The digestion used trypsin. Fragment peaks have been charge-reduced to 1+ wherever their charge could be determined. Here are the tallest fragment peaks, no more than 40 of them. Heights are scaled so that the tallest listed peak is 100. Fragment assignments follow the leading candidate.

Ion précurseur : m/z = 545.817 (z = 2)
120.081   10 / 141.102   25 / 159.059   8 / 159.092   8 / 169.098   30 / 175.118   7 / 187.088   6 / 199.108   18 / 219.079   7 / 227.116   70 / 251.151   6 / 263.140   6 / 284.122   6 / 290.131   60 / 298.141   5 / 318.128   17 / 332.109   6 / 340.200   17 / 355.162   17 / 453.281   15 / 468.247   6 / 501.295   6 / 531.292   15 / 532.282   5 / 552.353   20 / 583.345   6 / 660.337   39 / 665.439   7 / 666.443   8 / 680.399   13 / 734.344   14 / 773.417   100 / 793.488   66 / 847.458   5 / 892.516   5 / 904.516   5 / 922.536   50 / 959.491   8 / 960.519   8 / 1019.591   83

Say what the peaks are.
227.116 → y2
340.200 → y3
453.281 → y4
552.353 → y5
665.439 → y6
793.488 → y8
922.536 → y9
1019.591 → y10
169.098 → b2
298.141 → b3
355.162 → b4
501.295 → b10^2
141.102 → a2
251.151 → internal LH
468.247 → internal PEGAI

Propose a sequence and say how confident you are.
{"APEGAIVLLHA": 0.99}

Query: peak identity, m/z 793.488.
m/z 793.488, ion y8, the last 8 residues (GAIVLLHA), charge 1+.